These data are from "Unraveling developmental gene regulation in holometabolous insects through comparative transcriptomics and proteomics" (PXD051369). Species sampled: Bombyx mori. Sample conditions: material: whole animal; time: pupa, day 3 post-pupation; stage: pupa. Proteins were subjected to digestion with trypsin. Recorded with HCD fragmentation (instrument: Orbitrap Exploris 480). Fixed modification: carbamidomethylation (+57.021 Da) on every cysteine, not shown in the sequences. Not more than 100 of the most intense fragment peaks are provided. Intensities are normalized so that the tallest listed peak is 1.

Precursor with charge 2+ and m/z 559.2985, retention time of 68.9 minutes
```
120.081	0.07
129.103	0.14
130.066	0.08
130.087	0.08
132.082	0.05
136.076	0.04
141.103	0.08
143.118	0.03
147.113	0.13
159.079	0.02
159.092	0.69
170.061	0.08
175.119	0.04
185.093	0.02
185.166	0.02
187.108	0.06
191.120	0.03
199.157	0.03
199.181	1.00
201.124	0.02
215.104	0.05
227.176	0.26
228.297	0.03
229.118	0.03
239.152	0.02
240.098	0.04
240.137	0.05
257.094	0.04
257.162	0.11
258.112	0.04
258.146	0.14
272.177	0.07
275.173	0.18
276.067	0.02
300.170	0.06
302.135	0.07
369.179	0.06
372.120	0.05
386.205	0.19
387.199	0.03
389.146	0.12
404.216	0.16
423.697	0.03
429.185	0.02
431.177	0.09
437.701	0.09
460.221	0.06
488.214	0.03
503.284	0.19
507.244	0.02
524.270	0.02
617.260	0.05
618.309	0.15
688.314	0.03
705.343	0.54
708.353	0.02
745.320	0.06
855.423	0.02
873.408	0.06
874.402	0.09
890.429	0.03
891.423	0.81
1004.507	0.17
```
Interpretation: ILWSDVEQK
How sure: 99%
PTMs: none; Elemental formula: C51H80N12O16; Precursor mass error: +0.8 ppm; Share of listed intensity explained: 82%; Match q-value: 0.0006; Precursor neutral mass: 1116.582 Da
Labelled peaks:
mz,ion
129.10,y1-H2O
130.09,y1-NH3
147.11,y1
159.09,imm(W)
187.11,int(DV-CO)
199.18,a2
201.12,int(VE-CO)
215.10,int(DV)
227.18,b2
229.12,int(VE)
257.16,y2-H2O
258.15,y2-NH3
272.18,int(LW-CO)
275.17,y2
300.17,int(LW)
302.14,int(SDV)
386.21,y3-H2O
389.15,int(WSD)
404.22,y3
431.18,int(SDVE)
437.70,y7-NH3(2+)
488.21,int(WSDV)
503.28,y4
618.31,y5
688.31,y6-NH3
705.34,y6
873.41,y7-H2O
874.40,y7-NH3
891.42,y7
1004.51,y8